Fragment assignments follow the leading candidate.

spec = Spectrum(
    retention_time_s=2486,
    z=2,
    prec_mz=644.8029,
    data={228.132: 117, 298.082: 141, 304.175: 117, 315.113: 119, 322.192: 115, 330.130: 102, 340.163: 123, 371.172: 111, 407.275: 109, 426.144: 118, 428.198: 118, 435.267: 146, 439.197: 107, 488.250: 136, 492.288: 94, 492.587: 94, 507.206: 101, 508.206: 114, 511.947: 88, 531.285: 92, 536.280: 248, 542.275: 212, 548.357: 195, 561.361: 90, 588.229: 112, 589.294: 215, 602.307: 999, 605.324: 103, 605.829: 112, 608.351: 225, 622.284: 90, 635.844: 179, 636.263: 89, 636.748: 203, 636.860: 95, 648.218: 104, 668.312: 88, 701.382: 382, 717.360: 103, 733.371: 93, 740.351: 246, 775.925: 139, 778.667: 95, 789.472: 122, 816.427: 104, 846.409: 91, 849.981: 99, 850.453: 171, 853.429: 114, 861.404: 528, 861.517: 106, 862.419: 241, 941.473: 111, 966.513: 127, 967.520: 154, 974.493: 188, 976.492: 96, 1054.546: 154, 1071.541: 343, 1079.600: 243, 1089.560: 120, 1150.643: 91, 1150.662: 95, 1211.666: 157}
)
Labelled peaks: 602.307 (y5); 861.404 (y7); 701.382 (y6); 1071.541 (y9); 536.280 (y9++); 974.493 (y8); 315.113 (b2); 428.198 (b3); 588.229 (b4)
Assignment: [+57.0215]-C[+57.0215]PIC[+57.0215]VPC[+57.0215]GLR (0.90)
Mass error: +2.0 ppm
Explained intensity: 30%
Bonds covered: 5 of 9
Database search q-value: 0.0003
Species: Homo sapiens
Precursor neutral mass: 1287.591 Da
Order not shown by the fragments: P6-R10

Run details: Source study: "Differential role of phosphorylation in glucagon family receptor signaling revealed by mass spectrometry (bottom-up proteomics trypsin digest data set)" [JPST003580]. Sample source (organism): Homo sapiens. The study asks which C-terminal tail residues of glucagon-family class B1 GPCRs (GCGR, GIPR, GLP-1R) become phosphorylated after agonist stimulation. In this bottom-up dataset, HEK293-derived cells transiently expressing FLAG-tagged GCGR or GIPR were stimulated for 10 min with 1 µM native peptide agonist or DMSO vehicle. In a further GCGR experiment, cells were treated with a biotinylated agonist or antagonist and the receptor was enriched on streptavidin. Receptors were immunoprecipitated or enriched and digested with trypsin for phosphopeptide quantification. The sample: strain: FreeStyle 293-F; material: cells; treatment: vehicle (DMSO); time: 10 min. Digest: trypsin.